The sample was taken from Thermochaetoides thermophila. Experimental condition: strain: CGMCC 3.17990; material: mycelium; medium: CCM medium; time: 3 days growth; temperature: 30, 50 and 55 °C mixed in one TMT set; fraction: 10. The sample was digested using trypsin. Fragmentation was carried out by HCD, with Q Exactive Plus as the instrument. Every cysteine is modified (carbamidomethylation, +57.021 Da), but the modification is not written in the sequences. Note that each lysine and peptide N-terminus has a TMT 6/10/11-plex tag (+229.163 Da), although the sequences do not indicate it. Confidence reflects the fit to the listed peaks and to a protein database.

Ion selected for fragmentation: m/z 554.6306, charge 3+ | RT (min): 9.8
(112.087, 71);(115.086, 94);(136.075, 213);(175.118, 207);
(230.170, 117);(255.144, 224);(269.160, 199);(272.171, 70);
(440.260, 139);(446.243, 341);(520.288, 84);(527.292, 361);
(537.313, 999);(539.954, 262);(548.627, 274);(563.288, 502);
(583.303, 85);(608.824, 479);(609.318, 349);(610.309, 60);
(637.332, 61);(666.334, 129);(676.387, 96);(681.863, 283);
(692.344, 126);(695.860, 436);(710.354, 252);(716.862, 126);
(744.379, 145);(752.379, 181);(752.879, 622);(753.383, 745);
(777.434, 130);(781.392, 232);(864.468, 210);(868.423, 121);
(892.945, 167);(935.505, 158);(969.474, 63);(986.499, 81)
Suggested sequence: TDYTASTRPPAPR
Reliability: 99%
Lower-ranked matches: none close
Mods: only the fixed ones; Chemical formula: C69[13C]4H117N20[15N]O23; Monoisotopic mass: 1660.8736 Da; Intensity explained: 67%; Cleavages seen: 11 of 12; From protein: MARVEL domain-containing protein (CTHT_0029210, G0S833); Protein positions: 196-208
Annotation:
R-NH3 immonium	112.087
Y immonium	136.075
y1	175.118
cleaved tag	230.170
y2-NH3	255.144
y5++	269.160
y2	272.171
y4	440.260
b2	446.243
y5-NH3	520.288
y10++	527.292
y5	537.313
p-H2O+++	548.627
b8++	563.288
y11++	608.824
y12++	666.334
y6-NH3	676.387
b4-H2O	692.344
b11++	695.860
b4	710.354
b12++	744.379
y7-NH3	777.434
b5	781.392
y8-NH3	864.468
b6	868.423
y9-NH3	935.505
b7	969.474